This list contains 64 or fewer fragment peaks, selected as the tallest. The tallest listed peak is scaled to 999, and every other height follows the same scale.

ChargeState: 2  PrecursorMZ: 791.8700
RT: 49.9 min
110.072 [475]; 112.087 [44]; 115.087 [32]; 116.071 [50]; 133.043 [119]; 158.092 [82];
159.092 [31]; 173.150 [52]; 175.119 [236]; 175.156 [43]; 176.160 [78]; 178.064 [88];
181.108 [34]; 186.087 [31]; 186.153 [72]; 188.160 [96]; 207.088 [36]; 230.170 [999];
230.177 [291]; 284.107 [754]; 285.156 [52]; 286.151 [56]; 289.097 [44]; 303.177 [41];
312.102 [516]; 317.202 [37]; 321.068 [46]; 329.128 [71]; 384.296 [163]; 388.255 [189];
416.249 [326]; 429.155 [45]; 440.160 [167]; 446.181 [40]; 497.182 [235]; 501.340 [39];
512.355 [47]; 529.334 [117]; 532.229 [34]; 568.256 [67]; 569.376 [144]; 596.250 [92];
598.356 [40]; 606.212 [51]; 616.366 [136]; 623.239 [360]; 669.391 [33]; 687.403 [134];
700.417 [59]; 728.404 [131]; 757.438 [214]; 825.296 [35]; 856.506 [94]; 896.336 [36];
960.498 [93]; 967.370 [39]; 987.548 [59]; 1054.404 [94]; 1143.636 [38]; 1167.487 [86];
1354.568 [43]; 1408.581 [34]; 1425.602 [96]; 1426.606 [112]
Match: [TMT6plex]-WLSAASDC[Carbamidomethyl]C[Carbamidomethyl]QR
ID confidence: near certain, 99%
PTMs: a TMT 6/10/11-plex tag on the N-terminus, carbamidomethylation on C8 and carbamidomethylation on C9; Theoretical neutral mass: 1581.7231 Da; Precursor mass error: +1.5 ppm; Matched intensity: 44%; Backbone bonds with an ion: 8 of 10; Protein match: Isoform 2 of Band 4.1-like protein 5 (EPB41L5, Q9HCM4-2); Taxon: Homo sapiens; Precursor neutral mass: 1581.725 Da
Peak identities: 175.119 y1 +R, 303.177 y2 +Q, 623.239 y4 +C[Carbamidomethyl]C[Carbamidomethyl], 825.296 y6 +SD, 896.336 y7 +A, 967.370 y8 +A, 1054.404 y9 +S, 1167.487 y10 +L, 416.249 b1 +[TMT6plex]-W, 529.334 b2 +L, 616.366 b3 +S, 687.403 b4 +A, 960.498 b7 +ASD, 158.092 y1-NH3, 286.151 y2-NH3, 446.181 y3-NH3, 606.212 y4-NH3, 440.160 y7-NH3++, 598.356 b3-H2O, 669.391 b4-H2O, 388.255 a1, 501.340 a2, 112.087 R-NH3 immonium, 133.043 C(cam) immonium, 159.092 W immonium, 230.170 cleaved tag

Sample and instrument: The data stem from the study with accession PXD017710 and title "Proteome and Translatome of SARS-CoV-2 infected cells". The sample material stems from Homo sapiens. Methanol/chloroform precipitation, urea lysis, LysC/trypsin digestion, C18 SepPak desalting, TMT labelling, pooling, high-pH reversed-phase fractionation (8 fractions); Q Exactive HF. Protein cleavage by trypsin. MS2 spectra: HCD, acquired on Q Exactive HF.